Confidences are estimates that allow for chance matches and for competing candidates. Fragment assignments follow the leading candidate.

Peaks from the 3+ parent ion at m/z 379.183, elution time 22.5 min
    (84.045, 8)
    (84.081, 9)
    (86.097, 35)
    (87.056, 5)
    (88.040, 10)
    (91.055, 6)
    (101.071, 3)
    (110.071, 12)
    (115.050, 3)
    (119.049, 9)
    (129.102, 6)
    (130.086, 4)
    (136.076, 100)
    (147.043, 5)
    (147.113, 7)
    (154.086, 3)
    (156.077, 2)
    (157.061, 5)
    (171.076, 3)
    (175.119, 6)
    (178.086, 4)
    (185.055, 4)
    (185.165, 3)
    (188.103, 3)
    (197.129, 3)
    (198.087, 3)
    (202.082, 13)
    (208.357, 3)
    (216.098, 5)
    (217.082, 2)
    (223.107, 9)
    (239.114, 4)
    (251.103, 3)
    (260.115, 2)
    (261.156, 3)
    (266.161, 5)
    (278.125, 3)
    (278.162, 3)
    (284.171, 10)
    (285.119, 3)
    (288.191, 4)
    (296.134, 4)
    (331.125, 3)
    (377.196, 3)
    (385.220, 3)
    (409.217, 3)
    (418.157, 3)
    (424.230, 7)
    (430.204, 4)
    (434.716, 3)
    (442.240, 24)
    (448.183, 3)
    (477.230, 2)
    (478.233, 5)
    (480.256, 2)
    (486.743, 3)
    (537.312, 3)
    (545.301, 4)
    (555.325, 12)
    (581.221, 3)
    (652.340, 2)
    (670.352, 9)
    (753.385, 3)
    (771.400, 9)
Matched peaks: 136.076 -> imm. Y, 86.097 -> imm. L/I, 442.240 -> y4+, 202.082 -> internal-SN, 555.325 -> y5+, 110.071 -> imm. H, 284.171 -> y2+, 88.040 -> imm. D, 771.400 -> y7+, 670.352 -> y6+, 84.081 -> imm. K-NH3, 223.107 -> a2+, 147.113 -> y1+, 424.230 -> y4-H2O+, 129.102 -> y1-H2O+, 266.161 -> y2-H2O+, 87.056 -> imm. N, 216.098 -> internal-NT, 478.233 -> y9-NH3++, 296.134 -> internal-GTH, 130.086 -> y1-NH3+, 239.114 -> internal-TH, 385.220 -> y3+, 198.087 -> internal-NT-H2O, 251.103 -> b2+, 278.162 -> y5++, 377.196 -> y7-H2O++, 418.157 -> internal-SNTD, 537.312 -> y5-H2O+, 409.217 -> internal-LGTH, 448.183 -> b4-H2O+, 434.716 -> y8-NH3++, 278.125 -> internal-GTH-H2O, 188.103 -> internal-NT-CO, 753.385 -> y7-H2O+, 331.125 -> internal-NTD, 486.743 -> y9++, 581.221 -> b5+, 217.082 -> internal-TD, 652.340 -> y6-H2O+
Putative peptide: YSNTDLGTHK (99%)
Modifications: none; Elemental formula: C48H74N14O18; Monoisotopic mass: 1134.5306 Da; Bonds covered: 9 of 9; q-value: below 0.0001; From protein: Acetolactate synthase (RAM_08560, A0A9R0NT73); Residues: 491-500; Observed mass: 1134.527 Da

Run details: Taxonomy: Amycolatopsis mediterranei S699. The sample: material: cells. The digest was prepared with trypsin. MS instrument: Q Exactive.